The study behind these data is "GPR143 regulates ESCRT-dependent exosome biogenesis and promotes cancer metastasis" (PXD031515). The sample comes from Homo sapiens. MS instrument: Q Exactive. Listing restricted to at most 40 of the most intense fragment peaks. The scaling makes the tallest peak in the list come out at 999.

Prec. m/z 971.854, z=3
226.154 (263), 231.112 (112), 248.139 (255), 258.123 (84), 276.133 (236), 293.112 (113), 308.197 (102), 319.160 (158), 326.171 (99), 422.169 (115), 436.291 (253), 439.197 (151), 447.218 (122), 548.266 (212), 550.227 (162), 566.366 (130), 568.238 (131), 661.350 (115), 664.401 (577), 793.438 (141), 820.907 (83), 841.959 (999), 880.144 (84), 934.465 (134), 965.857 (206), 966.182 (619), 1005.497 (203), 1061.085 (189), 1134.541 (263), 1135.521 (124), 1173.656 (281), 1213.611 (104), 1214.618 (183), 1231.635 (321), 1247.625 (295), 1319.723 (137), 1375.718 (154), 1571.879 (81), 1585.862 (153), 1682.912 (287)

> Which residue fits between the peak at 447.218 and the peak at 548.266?
The distance between the peaks is 101.048, which fits the residue mass of threonine (T), 101.048.

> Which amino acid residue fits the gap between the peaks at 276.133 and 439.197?
Between the peaks lies a gap of 163.064, matching tyrosine (Y), for which the residue mass is 163.063.

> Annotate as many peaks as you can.
int PK (226.154), a_2 (248.139), b_2-H2O (258.123), b_2 (276.133), int YE (293.112), int LPP (308.197), y_3 (319.160), int PDL (326.171), b_3-NH3 (422.169), int PPLK (436.291), b_3 (439.197), y_4 (447.218), y_5 (548.266), b_4-H2O (550.227), b_4 (568.238), y_6 (661.350), int PKPDLL (664.401), y_14^2 (793.438), y_15^2 (841.959), y_23^3 (880.144), y_8 (934.465), precursor-H2O^3 (965.857), precursor-NH3^3 (966.182), y_19^2 (1061.085), y_10 (1134.541), y_21^2 (1173.656), b_10-H2O (1213.611), b_10-NH3 (1214.618), b_10 (1231.635), y_11 (1247.625), y_12 (1375.718), y_14 (1585.862), y_15 (1682.912)

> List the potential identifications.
{"QFYEPKPDLLPPLKLEAC[+57.0215]ILTQGDK": "near certain"}